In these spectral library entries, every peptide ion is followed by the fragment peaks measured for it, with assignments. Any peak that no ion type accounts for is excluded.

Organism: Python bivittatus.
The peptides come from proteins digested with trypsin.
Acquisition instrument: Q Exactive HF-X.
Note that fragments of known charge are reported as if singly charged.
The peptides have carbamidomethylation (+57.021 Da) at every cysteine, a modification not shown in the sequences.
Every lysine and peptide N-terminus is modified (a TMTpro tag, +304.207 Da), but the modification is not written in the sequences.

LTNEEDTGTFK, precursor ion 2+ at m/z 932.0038
305.214 = 10.0 <cleaved tag>
390.304 = 8.8 <a1>
418.299 = 20.0 <b1>
451.320 = 17.0 <y1>
519.347 = 6.6 <b2>
598.389 = 9.0 <y2>
633.389 = 4.6 <b3>
699.436 = 4.8 <y3>
734.437 = 2.3 <a4>
756.458 = 8.7 <y4>
762.432 = 7.9 <b4>
857.506 = 15.7 <y5>
891.475 = 6.4 <b5>
972.533 = 7.4 <y6>
1006.502 = 17.9 <b6>
1101.575 = 5.2 <y7>
1107.549 = 4.5 <b7>
1164.572 = 3.9 <b8>
1230.619 = 2.7 <y8>
1247.605 = 3.0 <b9-H2O>
1265.619 = 4.7 <b9>
1344.661 = 3.9 <y9>
1394.677 = 3.0 <b10-H2O>
1412.686 = 4.2 <b10>
1445.709 = 9.6 <y10>
1863.001 = 100.0 <precursor>
Estimated probability: 99%

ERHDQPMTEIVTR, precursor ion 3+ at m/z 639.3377
110.072 = 6.6 <immonium H>
175.119 = 14.6 <y1>
259.140 = 3.8 <y2-NH3>
434.257 = 2.6 <b1>
488.319 = 6.0 <y4>
590.358 = 3.7 <b2>
718.409 = 4.5 <y6>
825.416 = 5.8 <b4-NH3>
842.443 = 34.4 <b4>
849.451 = 2.9 <y7>
946.503 = 19.2 <y8>
953.475 = 4.0 <b5-NH3>
970.502 = 7.2 <b5>
1057.534 = 7.6 <y9-NH3>
1074.561 = 21.6 <y9>
1189.587 = 5.5 <y10>
1198.595 = 2.5 <b7>
1326.648 = 6.3 <y11>
1400.691 = 3.8 <a9>
1410.669 = 2.4 <b9-H2O>
1428.686 = 23.3 <b9>
1482.745 = 4.2 <y12>
1541.769 = 8.7 <b10>
1640.839 = 2.5 <b11>
1915.996 = 100.0 <precursor>
Estimated probability: 99%

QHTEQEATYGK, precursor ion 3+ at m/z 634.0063
110.072 = 22.3 <immonium H>
136.076 = 14.2 <immonium Y>
231.098 = 6.3 <internal-TE>
240.098 = 7.3 <internal-EQ-H2O>
258.108 = 9.1 <internal-EQ>
305.214 = 10.2 <cleaved tag>
329.145 = 6.5 <internal-QEA>
405.277 = 5.8 <a1>
433.273 = 43.2 <b1>
451.320 = 22.5 <y1>
508.341 = 100.0 <y2>
542.337 = 22.1 <a2>
570.332 = 56.9 <b2>
643.385 = 9.6 <a3>
653.368 = 31.5 <b3-H2O>
671.379 = 31.9 <b3>
671.408 = 56.5 <y3>
772.454 = 42.9 <y4>
782.411 = 37.8 <b4-H2O>
800.421 = 59.5 <b4>
843.489 = 24.5 <y5>
900.485 = 12.8 <a5>
910.470 = 22.2 <b5-H2O>
928.481 = 62.7 <b5>
1029.528 = 15.5 <a6>
1039.510 = 14.0 <b6-H2O>
1057.523 = 76.7 <b6>
1110.547 = 9.3 <b7-H2O>
1128.561 = 31.8 <b7>
1211.597 = 31.4 <b8-H2O>
Estimated probability: 99%